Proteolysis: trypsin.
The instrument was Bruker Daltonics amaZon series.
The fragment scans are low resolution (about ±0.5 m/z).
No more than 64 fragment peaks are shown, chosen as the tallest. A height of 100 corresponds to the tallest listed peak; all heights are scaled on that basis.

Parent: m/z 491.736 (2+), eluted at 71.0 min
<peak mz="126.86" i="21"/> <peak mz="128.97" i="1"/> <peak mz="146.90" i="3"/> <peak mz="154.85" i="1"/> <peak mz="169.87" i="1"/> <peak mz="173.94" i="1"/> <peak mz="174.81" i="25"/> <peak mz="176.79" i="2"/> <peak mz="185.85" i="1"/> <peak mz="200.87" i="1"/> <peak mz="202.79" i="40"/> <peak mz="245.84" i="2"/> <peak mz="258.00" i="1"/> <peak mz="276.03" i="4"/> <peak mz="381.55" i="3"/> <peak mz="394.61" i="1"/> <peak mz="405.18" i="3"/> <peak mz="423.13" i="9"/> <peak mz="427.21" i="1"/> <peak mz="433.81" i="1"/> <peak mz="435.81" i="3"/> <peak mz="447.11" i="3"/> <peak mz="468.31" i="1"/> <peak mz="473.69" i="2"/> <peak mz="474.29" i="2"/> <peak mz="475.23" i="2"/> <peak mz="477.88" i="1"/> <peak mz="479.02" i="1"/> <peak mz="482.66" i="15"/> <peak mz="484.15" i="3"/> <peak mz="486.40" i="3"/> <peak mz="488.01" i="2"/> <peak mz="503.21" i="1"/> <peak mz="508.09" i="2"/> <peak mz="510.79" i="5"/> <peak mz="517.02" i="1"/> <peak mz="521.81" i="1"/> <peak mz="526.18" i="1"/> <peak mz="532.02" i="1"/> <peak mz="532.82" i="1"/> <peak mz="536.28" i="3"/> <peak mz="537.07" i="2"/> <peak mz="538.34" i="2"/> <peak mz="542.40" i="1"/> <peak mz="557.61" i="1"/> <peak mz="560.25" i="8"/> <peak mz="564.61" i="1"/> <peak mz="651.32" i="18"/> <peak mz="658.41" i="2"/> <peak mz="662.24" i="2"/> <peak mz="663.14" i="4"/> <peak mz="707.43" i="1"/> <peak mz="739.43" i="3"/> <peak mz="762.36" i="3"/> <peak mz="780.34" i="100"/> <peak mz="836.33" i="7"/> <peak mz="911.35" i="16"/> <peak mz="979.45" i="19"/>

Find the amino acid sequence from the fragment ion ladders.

Converting the precursor at m/z 491.736 (2+) to neutral mass gives 981.457 Da.

y fragments, read from the C-terminus, starting with one water and one proton (19.018):
y2 276.03: +257.01 = a gap consistent with A + W, or C(+57.02) + P, or E + K/Q, or R + T
y3 423.13: +147.10 = F
y4 536.28: +113.15 = L/I
y5 651.32: +115.04 = D
y6 780.34: +129.02 = E
y7 911.35: +131.01 = M
Delta (MH+ - last y): 71.11 = A

For the b series, read from the N-terminus and start from a proton (1.007):
b? 447.11: +446.10 = an unread stretch
b? 560.25: +113.14 = L/I
b? 836.33: +276.08 = a gap consistent with E + F, or E + M(+15.99), or L/I + Y
From: last b ion; to: whole peptide (MH+ - H2O); difference: 128.12 = K/Q

Joining the ladders at b 836.33 and y 276.03: 128.89 = E

This spectrum was matched to AMEDIFEK, which has a computed mass of 981.448 Da. Telling L from I or K from Q takes more than these masses.

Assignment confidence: very high
Fragment ions: {"276.03": "y2", "405.18": "y3-H2O", "423.13": "y3", "447.11": "b4", "482.66": "precursor-H2O 2+", "536.28": "y4", "560.25": "b5", "651.32": "y5", "762.36": "y6-H2O", "780.34": "y6", "836.33": "b7", "911.35": "y7"}